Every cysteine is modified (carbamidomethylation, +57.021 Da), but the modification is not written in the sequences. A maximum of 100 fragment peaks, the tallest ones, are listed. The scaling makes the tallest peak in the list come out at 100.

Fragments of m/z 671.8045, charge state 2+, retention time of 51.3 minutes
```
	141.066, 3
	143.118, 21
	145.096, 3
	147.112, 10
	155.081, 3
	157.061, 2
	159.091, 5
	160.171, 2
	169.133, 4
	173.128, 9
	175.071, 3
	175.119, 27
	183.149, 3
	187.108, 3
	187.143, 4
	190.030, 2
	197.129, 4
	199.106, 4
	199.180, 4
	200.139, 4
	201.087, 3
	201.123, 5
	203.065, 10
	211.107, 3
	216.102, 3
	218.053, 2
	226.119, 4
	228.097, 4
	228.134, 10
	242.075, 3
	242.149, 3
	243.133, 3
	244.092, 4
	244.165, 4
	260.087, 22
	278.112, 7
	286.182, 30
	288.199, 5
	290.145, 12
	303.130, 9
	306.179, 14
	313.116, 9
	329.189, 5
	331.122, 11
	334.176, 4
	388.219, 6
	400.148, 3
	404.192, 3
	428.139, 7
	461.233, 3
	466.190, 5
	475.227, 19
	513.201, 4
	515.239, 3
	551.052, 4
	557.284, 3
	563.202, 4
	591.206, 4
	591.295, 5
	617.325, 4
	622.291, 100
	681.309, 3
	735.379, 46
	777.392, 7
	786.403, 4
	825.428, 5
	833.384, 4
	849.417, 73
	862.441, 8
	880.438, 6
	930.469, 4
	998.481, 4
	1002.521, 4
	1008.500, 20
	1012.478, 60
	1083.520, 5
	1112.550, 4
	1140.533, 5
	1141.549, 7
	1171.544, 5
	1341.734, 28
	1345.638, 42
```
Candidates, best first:
1. SN(deam)GAYNIFANDR	high, 99%
Calculated monoisotopic mass: 1341.5949 Da; Mass error: -0.4 ppm; Share of listed intensity explained: 53%; Taxon: Homo sapiens; Observed mass: 1341.594 Da; Order taken from the database: S1-N2
Peaks accounted for: a2 175.071, y1 175.119, int(NI-28) 200.139, b2 203.065, int(NI) 228.134, b3-18 242.075, int(N(deam)GA) 244.092, b3 260.087, int(YN) 278.112, y2 290.145, a4 303.130, b4-18 313.116, b4 331.122, y3 404.192, y4 475.227, b6-17 591.206, y5 622.291, y6 735.379, y7 849.417, y8 1012.478, y9 1083.520, y10 1140.533

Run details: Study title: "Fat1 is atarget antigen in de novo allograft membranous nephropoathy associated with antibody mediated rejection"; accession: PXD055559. Material from Homo sapiens was analysed. The sample: material: kidney allograft glomeruli (laser-microdissected, FFPE). The proteins underwent trypsin digestion. MS used: Q Exactive.